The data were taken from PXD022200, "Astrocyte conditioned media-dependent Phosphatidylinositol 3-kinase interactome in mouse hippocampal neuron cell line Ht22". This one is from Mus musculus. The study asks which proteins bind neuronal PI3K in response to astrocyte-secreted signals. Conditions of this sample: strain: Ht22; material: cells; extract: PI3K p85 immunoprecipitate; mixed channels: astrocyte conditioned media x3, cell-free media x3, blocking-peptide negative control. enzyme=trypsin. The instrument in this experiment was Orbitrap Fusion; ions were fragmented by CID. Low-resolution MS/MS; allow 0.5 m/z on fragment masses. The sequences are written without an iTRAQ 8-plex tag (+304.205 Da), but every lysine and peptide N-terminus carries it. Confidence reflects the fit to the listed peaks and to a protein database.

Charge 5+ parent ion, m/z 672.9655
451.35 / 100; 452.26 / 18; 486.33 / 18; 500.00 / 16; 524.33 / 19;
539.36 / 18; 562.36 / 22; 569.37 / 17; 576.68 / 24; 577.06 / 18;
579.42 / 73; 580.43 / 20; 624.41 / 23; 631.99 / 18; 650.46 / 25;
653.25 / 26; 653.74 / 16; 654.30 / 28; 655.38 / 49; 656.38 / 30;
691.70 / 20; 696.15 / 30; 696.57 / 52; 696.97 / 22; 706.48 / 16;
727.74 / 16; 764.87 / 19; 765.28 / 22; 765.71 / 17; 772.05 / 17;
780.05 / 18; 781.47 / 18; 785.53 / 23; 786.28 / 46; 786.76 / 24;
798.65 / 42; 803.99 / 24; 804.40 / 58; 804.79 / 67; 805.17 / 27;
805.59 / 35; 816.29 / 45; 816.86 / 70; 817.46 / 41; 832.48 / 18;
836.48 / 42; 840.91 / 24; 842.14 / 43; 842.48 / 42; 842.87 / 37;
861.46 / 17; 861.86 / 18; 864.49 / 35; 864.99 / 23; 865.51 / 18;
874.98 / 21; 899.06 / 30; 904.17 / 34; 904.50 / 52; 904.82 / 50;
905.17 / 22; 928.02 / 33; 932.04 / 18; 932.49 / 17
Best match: N[Deamidated]GFIQSLKDDPSQSANVLGEAQK at M+1
How sure: 40%
Lower-ranked matches: N[Deamidated]GFIQSLKDDPSQSAN[Deamidated]VLGEAQK [25%]; N[Deamidated]GFIQSLKDDPSQ[Deamidated]SANVLGEAQK [15%]; anything else [20%]
Protein: Immunoglobulin G-binding protein A (spa, P38507)
Neutral mass: 3359.791 Da (M+1 peak)
Annotation for the leading candidate: y1 451.35 | y2 579.42 | y3 650.46 | y5 836.48 | y13 2+ 816.86 | y15 2+ 932.04 | b3 624.41 | b10 2+ 864.49 | y1 M+1 452.26 | y2 M+1 580.43